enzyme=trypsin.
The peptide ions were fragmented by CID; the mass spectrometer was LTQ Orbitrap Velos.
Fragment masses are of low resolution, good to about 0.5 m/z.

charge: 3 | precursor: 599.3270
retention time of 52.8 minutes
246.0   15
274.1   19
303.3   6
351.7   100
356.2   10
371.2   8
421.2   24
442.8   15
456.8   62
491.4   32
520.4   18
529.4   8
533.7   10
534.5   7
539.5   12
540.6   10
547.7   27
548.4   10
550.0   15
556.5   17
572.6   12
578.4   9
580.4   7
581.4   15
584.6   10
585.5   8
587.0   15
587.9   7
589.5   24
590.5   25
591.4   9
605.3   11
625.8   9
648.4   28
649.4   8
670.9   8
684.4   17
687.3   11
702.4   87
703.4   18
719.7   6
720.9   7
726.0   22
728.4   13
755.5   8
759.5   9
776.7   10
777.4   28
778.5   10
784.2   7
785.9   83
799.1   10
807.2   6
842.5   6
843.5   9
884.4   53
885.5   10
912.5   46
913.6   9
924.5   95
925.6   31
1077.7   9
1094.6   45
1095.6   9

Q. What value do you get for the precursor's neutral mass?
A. In daltons, 1794.959, from (m/z − 1.00728) × 3.

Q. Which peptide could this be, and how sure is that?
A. AQGVSLQAEPLPPGLYR (prob. 99%)

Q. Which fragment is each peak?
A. y_5++ at 303.3; y_6++ at 351.7; b_4 at 356.2; b_9++ at 442.8; y_8++ at 456.8; b_10++ at 491.4; b_11++ or y_10-H2O++ at 547.7; y_5 at 605.3; b_7 at 684.4; y_6 at 702.4; y_6 isotope at 703.4; b_8 at 755.5; y_15++ at 799.1; b_9 at 884.4; b_9 isotope at 885.5; y_8 at 912.5; y_8 isotope at 913.6; b_11 at 1094.6; b_11 isotope at 1095.6

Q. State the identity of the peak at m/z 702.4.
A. m/z 702.4 = y_6; the last 6 residues (PPGLYR), charge 1+.